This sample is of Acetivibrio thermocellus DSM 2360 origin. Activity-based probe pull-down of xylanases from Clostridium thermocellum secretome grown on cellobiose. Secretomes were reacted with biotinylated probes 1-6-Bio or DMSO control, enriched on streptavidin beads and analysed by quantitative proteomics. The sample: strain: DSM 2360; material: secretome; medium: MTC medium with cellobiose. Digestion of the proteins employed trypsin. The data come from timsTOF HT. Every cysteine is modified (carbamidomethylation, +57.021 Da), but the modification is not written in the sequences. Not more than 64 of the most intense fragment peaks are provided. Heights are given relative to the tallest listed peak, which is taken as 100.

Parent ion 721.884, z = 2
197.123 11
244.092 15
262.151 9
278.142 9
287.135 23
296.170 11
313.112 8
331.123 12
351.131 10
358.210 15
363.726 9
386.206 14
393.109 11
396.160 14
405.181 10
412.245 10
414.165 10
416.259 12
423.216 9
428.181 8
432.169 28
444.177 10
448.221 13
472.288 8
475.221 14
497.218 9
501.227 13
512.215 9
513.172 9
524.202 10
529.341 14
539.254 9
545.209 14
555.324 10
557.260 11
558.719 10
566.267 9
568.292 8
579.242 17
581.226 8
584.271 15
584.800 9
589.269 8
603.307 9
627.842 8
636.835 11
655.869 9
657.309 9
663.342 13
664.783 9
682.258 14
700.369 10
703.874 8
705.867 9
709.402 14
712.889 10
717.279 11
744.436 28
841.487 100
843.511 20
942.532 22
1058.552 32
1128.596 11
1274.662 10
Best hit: VASGADTPTNIQLR
Posterior probability: 99%
Mods: none; Elemental formula: C60H103N19O22; Theoretical neutral mass: 1441.7525 Da; Explained intensity: 39%; Bond coverage: 8 of 13; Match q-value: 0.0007; Source protein: endo-1,4-beta-xylanase (Cthe_2972, A3DJP0); Protein positions: 306-319; Species: Acetivibrio thermocellus; Neutral mass: 1441.753 Da; Order not shown by the fragments: V1-A2, S3-G4, T9-N10, Q12-R14
Peaks accounted for: 841.487 is y7 | 744.436 is y6 | 287.135 is ASGA internal | 942.532 is y8 | 244.092 is GAD internal | 358.210 is a5 | 584.271 is b7-H2O | 386.206 is b5 | 529.341 is y4 | 663.342 is y13-H2O(2+) | 501.227 is b6 | 416.259 is y3 | 331.123 is SGAD internal | 1128.596 is y10 | 636.835 is y12(2+) | 412.245 is y7-H2O(2+) | 584.800 is y11-NH3(2+)